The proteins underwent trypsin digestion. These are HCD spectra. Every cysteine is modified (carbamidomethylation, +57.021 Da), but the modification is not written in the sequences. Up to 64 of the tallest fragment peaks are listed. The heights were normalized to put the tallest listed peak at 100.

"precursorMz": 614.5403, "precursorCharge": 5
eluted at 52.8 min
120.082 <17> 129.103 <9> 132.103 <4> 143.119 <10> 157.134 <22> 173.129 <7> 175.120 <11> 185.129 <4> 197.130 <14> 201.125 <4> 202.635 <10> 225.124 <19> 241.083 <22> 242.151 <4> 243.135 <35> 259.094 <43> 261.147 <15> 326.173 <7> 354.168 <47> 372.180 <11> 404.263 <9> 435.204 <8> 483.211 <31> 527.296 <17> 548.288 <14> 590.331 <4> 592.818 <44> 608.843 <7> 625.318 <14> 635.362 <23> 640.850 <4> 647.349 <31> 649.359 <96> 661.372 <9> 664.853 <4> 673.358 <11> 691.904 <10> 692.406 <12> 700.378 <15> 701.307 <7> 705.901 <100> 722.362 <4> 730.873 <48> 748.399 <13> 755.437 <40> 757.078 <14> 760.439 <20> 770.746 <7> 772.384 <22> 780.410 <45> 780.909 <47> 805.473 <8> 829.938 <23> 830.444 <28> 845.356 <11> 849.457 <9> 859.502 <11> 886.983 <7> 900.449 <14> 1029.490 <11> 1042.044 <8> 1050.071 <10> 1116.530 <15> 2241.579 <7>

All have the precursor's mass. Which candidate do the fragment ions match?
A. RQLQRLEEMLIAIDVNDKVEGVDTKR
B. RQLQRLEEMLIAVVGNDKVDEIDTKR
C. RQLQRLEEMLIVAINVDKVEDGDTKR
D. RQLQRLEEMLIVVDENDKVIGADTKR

D fits best.

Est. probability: 0.99
Ion assignments: y1 at 175.120, y3 at 404.263, y3²⁺ at 202.635, y5 at 590.331, y6 at 647.349, y7 at 760.439, y8 at 859.502, y11²⁺ at 608.843, y12²⁺ at 673.358, y13²⁺ at 730.873, y14²⁺ at 780.410, y15²⁺ at 829.938, b8²⁺ at 527.296, b9²⁺ at 592.818, b10²⁺ at 649.359, b11²⁺ at 705.901, b12²⁺ at 755.437, y12-NH3²⁺ at 664.853, y13-NH3²⁺ at 722.362, b10-NH3²⁺ at 640.850, internal-LE-H2O at 225.124, internal-EE-H2O at 241.083, internal-QL at 242.151, internal-LE at 243.135, internal-EE at 259.094, internal-LEE-H2O at 354.168, internal-LEE at 372.180, y14²⁺+i at 780.909, y15²⁺+i at 830.444